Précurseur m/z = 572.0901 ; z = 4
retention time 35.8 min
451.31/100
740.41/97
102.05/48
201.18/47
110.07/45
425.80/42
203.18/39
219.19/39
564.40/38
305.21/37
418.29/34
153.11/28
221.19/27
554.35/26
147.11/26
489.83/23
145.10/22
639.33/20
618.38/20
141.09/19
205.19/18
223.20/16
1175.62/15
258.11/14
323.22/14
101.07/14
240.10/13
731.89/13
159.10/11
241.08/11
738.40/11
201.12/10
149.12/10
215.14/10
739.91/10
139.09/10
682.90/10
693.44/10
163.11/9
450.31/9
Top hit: [+304.2054]-IK[+304.2054]QEQEDLELK[+304.2054]
Conf.: 0.99
Bonds covered: 10 of 10; Measured neutral mass: 2284.331 Da
Identified fragments:
Imm-Q: 101.07
Imm-E: 102.05
cleaved tag: 305.21
b1: 418.29
b2++: 425.80
y1: 451.31
b3++: 489.83
b4++: 554.35
y2: 564.40
b5++: 618.38
b6++: 682.90
y3: 693.44
b7-NH3++: 731.89
b7++: 740.41

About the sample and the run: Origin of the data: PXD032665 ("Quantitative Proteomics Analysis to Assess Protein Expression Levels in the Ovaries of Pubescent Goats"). Sample species: Capra hircus. Conditions of this sample: strain: Anhui white goat; material: ovary; itraq mix: prepubertal and pubertal ovaries. Protease for the digest: trypsin. MS instrument: Q Exactive HF.